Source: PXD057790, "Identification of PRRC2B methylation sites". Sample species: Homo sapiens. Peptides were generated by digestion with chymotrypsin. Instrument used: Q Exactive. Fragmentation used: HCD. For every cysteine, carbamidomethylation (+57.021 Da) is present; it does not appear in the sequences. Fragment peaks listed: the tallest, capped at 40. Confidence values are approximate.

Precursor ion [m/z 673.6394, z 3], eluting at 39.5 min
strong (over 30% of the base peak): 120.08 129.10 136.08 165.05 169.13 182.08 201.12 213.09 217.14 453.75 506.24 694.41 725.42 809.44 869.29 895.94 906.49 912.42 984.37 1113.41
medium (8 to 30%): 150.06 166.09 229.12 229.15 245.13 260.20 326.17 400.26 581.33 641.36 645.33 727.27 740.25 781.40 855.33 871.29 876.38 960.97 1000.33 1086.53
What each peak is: 136.08 imm Y, 182.08 y1, 201.12 internal DL-28, 213.09 internal PD, 217.14 a2, 229.12 internal DL, 245.13 b2, 326.17 internal PDL, 400.26 internal LKTG, 453.75 y8^2+, 581.33 y5, 694.41 y6, 727.27 b6, 809.44 y7, 855.33 b7, 906.49 y8, 984.37 b8, 1113.41 b9
Rank 1: LMDDHDQEEPDLKTGLY
Confidence: 0.99
Modified residues: none | Elemental formula: C86H131N21O33S | Theoretical neutral mass: 2017.8939 Da | Mass error: +1.2 ppm | Share of listed intensity explained: 53% | Cleavages seen: 9 of 16 | Protein match: Protein HEXIM1 (HEXIM1, O94992)